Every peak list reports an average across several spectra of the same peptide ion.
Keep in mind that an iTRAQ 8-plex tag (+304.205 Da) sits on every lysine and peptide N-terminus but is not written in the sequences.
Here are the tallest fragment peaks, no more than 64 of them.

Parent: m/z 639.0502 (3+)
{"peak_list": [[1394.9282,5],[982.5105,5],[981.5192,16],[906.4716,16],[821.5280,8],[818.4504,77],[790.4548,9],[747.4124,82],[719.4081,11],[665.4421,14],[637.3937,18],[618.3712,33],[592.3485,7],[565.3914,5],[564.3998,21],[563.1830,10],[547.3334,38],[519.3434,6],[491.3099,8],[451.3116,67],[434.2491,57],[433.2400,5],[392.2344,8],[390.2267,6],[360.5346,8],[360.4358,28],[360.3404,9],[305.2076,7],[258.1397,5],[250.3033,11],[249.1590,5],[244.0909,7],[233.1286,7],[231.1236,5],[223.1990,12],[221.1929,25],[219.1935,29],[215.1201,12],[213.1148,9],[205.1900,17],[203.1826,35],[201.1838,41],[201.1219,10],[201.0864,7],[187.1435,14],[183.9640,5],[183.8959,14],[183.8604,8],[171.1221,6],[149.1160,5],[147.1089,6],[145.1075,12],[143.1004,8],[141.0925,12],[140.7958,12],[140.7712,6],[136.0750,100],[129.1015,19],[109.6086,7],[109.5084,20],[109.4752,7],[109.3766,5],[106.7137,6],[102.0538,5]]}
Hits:
1. EIAEAYLGVTIK [firm]
Modifications: only the fixed ones | Formula: C74[13C]14H147N19[15N]2O25 | Calculated monoisotopic mass: 1914.1287 Da | Bonds covered: 10 of 11 | From protein: Heat shock 70 kDa protein 1 (HSP70-1, P22953) | Residues whose order the peaks leave open: G8-V9
Marked peaks:
mz,ion
136.0750,Imm-Y
747.4124,b4
818.4504,b5
451.3116,y1
434.2491,b1
547.3334,b2
618.3712,b3
564.3998,y2
981.5192,b6
665.4421,y3
719.4081,a4
201.1219,int. VT
790.4548,a5
821.5280,y5
305.2076,whole tag
201.0864,int. AE
519.3434,a2
102.0538,Imm-E
433.2400,int. YLGV
982.5105,b6 M+1
258.1397,int. GVT

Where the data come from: The biological material was derived from Arabidopsis thaliana. How were the ions fragmented? By HCD.